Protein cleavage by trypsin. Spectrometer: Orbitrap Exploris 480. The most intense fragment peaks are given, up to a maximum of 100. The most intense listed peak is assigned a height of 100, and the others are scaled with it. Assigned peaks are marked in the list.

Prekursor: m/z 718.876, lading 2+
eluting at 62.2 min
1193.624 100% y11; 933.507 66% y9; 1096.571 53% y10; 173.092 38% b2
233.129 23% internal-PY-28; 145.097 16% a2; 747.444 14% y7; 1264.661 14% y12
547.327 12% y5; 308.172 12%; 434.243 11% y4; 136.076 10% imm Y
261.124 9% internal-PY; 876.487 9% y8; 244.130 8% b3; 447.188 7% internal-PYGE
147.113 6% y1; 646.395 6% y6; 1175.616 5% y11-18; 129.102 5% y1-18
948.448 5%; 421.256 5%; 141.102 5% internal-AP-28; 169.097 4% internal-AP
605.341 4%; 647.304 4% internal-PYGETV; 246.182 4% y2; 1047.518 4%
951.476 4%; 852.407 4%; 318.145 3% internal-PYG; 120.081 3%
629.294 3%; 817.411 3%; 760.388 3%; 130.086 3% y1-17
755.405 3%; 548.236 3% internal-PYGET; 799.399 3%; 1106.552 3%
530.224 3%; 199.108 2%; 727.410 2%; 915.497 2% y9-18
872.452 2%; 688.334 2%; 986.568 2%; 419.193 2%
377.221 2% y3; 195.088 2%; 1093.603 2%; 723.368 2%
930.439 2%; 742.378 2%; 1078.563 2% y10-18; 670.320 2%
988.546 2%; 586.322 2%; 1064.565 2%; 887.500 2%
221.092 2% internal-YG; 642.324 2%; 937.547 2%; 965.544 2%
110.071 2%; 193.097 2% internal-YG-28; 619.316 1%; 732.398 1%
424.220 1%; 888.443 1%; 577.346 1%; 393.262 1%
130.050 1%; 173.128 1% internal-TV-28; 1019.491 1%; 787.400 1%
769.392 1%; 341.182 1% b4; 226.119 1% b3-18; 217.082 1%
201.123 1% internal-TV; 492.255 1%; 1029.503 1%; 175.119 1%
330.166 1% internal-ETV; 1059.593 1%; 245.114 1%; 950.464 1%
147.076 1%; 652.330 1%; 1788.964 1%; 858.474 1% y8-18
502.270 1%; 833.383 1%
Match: TAAPYGETVLGMVK (very strong, 99%)
Modified residues: none; Elemental formula: C64H105N15O20S; Monoisotopic mass: 1435.7381 Da; Share of listed intensity explained: 78%; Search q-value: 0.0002; Measured neutral mass: 1435.737 Da; Specificity: one end was not made by the enzyme; Stretches of unproven order: T1-A2